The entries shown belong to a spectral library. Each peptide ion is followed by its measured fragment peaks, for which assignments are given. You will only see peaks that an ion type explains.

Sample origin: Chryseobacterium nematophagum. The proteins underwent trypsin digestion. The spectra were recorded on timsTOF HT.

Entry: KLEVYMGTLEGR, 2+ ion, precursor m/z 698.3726
342.201:13% [LEV internal]
361.181:9% [y3]
442.302:7% [a4]
453.274:8% [b4-NH3]
470.297:7% [b4]
575.316:8% [y5]
605.366:28% [a5]
632.335:92% [y6]
633.362:22% [b5]
763.377:100% [y7]
764.402:20% [b6]
926.441:95% [y8]
1025.511:58% [y9]
1154.561:70% [y10]
1267.628:15% [y11]
1268.632:15% [y11 iso1]
Confidence in the match: confident, 99%

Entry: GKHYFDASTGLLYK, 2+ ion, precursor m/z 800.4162
305.170:2% [b3-H2O]
323.183:2% [b3]
423.261:1% [y3]
486.247:4% [b4]
593.364:1% [y5]
633.314:2% [b5]
694.413:1% [y6]
748.340:2% [b6]
791.407:1% [p-H2O²⁺]
852.484:3% [y8]
967.508:3% [y9]
1064.482:1% [b10]
1114.583:4% [y10]
1177.565:6% [b11]
1277.643:3% [y11]
1290.648:5% [b12]
1414.702:30% [y12]
1453.716:2% [b13]
1542.797:1% [y13]
1599.821:100% [p]
Confidence in the match: confident, 99%